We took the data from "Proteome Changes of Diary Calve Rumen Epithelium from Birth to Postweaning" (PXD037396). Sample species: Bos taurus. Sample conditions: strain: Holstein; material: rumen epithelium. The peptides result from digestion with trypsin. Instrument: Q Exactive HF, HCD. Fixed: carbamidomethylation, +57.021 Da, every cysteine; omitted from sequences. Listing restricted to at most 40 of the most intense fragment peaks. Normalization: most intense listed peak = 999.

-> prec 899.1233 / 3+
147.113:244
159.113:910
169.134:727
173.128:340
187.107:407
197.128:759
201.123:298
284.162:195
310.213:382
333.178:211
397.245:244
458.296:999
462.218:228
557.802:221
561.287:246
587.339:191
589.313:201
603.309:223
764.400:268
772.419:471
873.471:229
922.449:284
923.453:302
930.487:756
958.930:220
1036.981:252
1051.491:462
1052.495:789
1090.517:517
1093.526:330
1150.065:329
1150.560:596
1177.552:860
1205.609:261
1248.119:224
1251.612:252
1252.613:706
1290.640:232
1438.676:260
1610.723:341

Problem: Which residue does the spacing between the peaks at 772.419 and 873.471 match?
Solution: Gap: 101.052 | Match: threonine (T) | Residue mass: 101.048

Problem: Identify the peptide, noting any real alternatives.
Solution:
  LSPVILGVHGGSQCLSCGTGQEPTLK | very strong

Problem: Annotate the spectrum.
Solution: 147.113 (y1); 169.134 (internal PV-CO); 173.128 (a2); 197.128 (internal PV); 201.123 (b2); 284.162 (internal SPV); 310.213 (internal PVI); 397.245 (b4); 458.296 (y4); 587.339 (y5); 772.419 (y7); 873.471 (y8); 930.487 (y9); 958.930 (y18²⁺); 1036.981 (y20²⁺); 1090.517 (y10); 1093.526 (y21²⁺); 1150.065 (y22²⁺); 1150.560 (y22²⁺+i); 1177.552 (y11); 1248.119 (y24²⁺); 1290.640 (y12)

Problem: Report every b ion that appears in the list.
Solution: b2 and b4.

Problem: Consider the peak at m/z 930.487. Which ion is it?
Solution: The identity of the m/z 930.487 peak is y9: the last 9 residues (GTGQEPTLK), charge 1+.